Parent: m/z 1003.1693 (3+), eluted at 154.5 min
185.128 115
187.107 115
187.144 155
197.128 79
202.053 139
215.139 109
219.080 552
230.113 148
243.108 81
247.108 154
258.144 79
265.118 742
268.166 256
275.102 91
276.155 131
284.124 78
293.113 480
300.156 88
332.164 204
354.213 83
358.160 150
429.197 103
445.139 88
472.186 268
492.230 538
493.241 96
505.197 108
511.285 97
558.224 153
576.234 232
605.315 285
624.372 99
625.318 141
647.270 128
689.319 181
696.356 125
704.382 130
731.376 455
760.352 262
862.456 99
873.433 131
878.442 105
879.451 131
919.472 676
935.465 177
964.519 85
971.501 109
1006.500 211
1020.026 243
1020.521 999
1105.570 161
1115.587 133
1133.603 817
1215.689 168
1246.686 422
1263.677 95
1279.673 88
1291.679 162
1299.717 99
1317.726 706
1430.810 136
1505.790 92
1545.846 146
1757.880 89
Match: EYIPAVNAGIQEAM[Oxidation]KDGVVAGFPMQDIK (about even, 60%)
Neutral mass: 3006.486 Da
Ions assigned:
m/z 731.376: y_6
m/z 878.442: y_7
m/z 935.465: y_8
m/z 1006.500: y_9
m/z 1105.570: y_10
m/z 293.113: b_2
m/z 275.102: b_2-H2O
m/z 265.118: a_2
Probable second peptide in the scan: AM[Oxidation]LEDIAILTGGTVISEEK, 2+, precursor 1003.52. Ions: b_2 219.080, y_2 276.155, b_3 332.164, y_4 492.230, b_5 576.234, y_5 605.315, b_6 689.319, y_6 704.382, b_7 760.352, y_8 862.456, b_8 873.433, y_9 919.472, y_10 1020.521, y_11 1133.603, y_12 1246.686, y_13 1317.726, y_14 1430.810

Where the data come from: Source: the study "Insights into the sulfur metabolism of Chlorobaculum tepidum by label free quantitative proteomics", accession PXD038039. The sample is from Chlorobaculum tepidum TLS. Experimental condition: material: whole cell lysate; time: 20 hours post incubation. The peptides come from proteins digested with trypsin. Which fragmentation method? HCD.